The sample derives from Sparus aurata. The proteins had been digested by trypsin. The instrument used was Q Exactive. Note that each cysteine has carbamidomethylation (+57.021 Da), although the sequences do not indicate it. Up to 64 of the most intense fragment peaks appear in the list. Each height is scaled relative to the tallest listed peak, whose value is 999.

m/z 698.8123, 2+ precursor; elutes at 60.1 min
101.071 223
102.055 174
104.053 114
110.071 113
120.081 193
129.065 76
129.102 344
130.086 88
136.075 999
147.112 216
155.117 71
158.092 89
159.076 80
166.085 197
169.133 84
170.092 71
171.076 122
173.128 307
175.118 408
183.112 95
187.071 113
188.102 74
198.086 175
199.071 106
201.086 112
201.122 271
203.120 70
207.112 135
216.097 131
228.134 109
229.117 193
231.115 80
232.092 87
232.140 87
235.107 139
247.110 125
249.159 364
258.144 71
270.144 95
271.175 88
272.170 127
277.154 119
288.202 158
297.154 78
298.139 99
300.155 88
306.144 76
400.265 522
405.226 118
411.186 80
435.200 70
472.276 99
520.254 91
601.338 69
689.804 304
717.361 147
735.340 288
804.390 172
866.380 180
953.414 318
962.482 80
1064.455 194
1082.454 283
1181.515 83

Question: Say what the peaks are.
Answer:
y1 175.118
y3 405.226
y4 520.254
y6 735.340
y7 866.380
y8 953.414
y9 1082.454
y10 1181.515
b2 216.097
y1-NH3 158.092
b2-H2O 198.086
b2-NH3 199.071
b3-H2O 297.154
b3-NH3 298.139
a1 101.071
a2 188.102
prec-H2O++ 689.804
imm E 102.055
imm M 104.053

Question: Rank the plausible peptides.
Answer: QSVESMSQDVMR, high, 99%

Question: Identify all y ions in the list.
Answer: y1, y3, y4, y6, y7, y8, y9 and y10.

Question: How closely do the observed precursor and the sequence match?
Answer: Error -1.6 ppm vs. calculated m/z 698.8134.